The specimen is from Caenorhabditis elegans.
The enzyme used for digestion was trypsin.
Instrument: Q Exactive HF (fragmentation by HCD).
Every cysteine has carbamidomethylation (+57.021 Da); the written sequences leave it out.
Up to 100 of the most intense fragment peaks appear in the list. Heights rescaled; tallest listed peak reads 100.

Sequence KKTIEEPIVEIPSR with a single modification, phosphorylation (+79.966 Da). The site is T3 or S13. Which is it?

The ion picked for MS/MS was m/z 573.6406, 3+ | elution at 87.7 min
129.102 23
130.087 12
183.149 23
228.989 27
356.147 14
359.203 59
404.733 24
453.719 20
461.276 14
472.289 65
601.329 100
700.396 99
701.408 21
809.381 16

What is seen for y4+ at 472.289, y5+ at 601.329 and y6+ at 700.396 fits T3 and does not fit S13. The answer is T3, corresponding to KKT(ph)IEEPIVEIPSR.

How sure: 99%
Fragment assignments:
* 601.33 = y5+
* 700.40 = y6+
* 472.29 = y4+
* 359.20 = y3+
* 404.73 = b7-H3PO4++
* 129.10 = b2++
* 453.72 = b7++
* 809.38 = b6+
* 356.15 = internal EEP
* 461.28 = b8-H3PO4++